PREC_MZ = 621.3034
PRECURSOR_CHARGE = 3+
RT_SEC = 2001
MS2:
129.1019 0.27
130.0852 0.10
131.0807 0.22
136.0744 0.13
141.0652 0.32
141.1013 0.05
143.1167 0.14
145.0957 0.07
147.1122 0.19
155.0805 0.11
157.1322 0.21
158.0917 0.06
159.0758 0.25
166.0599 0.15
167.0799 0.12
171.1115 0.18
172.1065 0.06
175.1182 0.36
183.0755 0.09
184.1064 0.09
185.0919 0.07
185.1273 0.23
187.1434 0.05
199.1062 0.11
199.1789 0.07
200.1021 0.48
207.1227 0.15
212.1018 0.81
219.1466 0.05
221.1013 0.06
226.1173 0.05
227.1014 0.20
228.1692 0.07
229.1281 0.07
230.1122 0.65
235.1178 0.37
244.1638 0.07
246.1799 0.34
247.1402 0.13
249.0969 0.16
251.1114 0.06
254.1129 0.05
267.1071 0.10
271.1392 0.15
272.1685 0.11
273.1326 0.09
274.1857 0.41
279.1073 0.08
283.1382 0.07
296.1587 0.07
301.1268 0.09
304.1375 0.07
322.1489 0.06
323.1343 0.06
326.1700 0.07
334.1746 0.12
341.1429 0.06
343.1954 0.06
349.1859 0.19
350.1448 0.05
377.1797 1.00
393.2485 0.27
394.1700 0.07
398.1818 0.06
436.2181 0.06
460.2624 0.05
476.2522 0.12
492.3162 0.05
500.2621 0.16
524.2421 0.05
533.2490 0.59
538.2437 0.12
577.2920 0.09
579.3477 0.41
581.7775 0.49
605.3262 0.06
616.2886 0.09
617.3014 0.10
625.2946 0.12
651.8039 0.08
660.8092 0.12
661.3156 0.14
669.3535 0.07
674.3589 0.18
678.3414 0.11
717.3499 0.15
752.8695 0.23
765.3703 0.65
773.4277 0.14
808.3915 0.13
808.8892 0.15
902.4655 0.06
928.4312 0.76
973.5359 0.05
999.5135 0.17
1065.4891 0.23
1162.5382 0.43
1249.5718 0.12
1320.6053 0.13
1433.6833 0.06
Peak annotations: 175.1182 (y1 +R); 274.1857 (y2 +V); 577.2920 (y5 +SSE); 678.3414 (y6 +T); 765.3703 (y7 +S); 928.4312 (y8 +Y); 1065.4891 (y9 +H); 533.2490 (y9^2); 1162.5382 (y10 +P); 581.7775 (y10^2); 1249.5718 (y11 +S); 625.2946 (y11^2); 1320.6053 (y12 +A); 660.8092 (y12^2); 1433.6833 (y13 +L); 717.3499 (y13^2); 752.8695 (y14^2 +A); 159.0758 (b2 +GT); 230.1122 (b3 +A); 158.0917 (y1-NH3); 661.3156 (y6-NH3); 524.2421 (y9-H2O^2); 616.2886 (y11-H2O^2); 651.8039 (y12-H2O^2); 808.3915 (y15-NH3^2); 141.0652 (b2-H2O); 212.1018 (b3-H2O); 341.1429 (b4-NH3); 131.0807 (a2); 157.1322 (int. AL-CO); 167.0799 (int. SP-H2O); 172.1065 (int. AQ-CO); 185.0919 (int. SP); 185.1273 (int. AL); 200.1021 (int. AQ); 207.1227 (int. PH-CO); 235.1178 (int. PH); 271.1392 (int. AQA); 273.1326 (int. HY-CO); 301.1268 (int. HY); 304.1375 (int. SPH-H2O); 322.1489 (int. SPH); 343.1954 (int. ALAS); 398.1818 (int. PHY); 136.0744 (immonium Y); 808.8892 (y15-NH3^2+i)
Leading candidate: GTAQALASPHYSTSSEVR
Estimated probability: 0.99
Formula: C78H124N24O29 | Mass error: -4.4 ppm | Matched intensity: 60% | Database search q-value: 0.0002 | From protein: Putative Universal stress protein (NITMOv2_3935, A0A0K2GH84) | Taxon: Nitrospira moscoviensis | Observed mass: 1860.888 Da | Residues the ladder does not order: G1-T2, S14-E16
Probable co-eluting peptide: GIAPEVSQGAGVR, charge 2, m/z 620.83; its peaks: 171.1115 (b2); 674.3589 (y7); 773.4277 (y8); 902.4655 (y9); 999.5135 (y10)

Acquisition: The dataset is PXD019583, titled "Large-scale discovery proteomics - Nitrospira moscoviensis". The specimen is from Nitrospira moscoviensis. The sample: run type: fraction series; strain: M-1; genome: NZ_CP011801.1; material: cells; medium: NOB mineral salts medium with nitrite; setting: membrane bioreactor, steady state; extract: soluble protein fraction, high pH reversed-phase fractionated; fraction: high pH fraction 3. Proteolysis was carried out with trypsin. The instrument used was Q Exactive.